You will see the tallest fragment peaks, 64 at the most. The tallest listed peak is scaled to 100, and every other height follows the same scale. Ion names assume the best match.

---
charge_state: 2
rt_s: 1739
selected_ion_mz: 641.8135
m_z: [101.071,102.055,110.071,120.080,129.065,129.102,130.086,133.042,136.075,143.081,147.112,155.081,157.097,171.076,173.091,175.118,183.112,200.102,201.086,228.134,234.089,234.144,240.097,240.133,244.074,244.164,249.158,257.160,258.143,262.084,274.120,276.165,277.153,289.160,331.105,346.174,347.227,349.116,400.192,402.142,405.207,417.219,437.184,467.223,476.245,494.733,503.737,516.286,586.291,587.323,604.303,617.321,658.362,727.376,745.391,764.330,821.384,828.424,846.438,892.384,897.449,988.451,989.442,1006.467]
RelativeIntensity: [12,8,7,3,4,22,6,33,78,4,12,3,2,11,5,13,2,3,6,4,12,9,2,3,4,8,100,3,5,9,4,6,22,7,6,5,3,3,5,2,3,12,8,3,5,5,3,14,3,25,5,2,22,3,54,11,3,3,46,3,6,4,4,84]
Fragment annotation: {"101.071": "immonium Q", "133.042": "immonium C(cam)", "136.075": "immonium Y", "143.081": "internal AA", "175.118": "y1", "228.134": "internal VQ", "234.089": "internal C(cam)T-CO", "244.074": "internal C(cam)T-H2O", "249.158": "a2", "262.084": "internal C(cam)T", "274.120": "internal IC(cam)", "277.153": "b2", "289.160": "y2", "331.105": "internal C(cam)TS-H2O", "349.116": "internal C(cam)TS", "400.192": "y3-NH3", "417.219": "y3", "437.184": "b3", "494.733": "y9-H2O++", "503.737": "y9++", "516.286": "y4", "587.323": "y5", "658.362": "y6", "727.376": "y7-H2O", "745.391": "y7", "828.424": "y8-H2O", "846.438": "y8", "988.451": "y9-H2O", "989.442": "y9-NH3", "1006.467": "y9"}
Proposed sequence: YIC(cam)TSAAVQNR (99%)
Calculated monoisotopic mass: 1281.6136 Da
Error: -0.9 ppm
Cleavages seen: 9 of 10
Observed mass: 1281.612 Da
Order taken from the database: Y1-I2

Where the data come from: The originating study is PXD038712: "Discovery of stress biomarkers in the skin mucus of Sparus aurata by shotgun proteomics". Sample organism: Sparus aurata. Sample conditions: material: skin mucus; treatment: hypoxia. Proteins were cut into peptides with trypsin. Instrument: Q Exactive.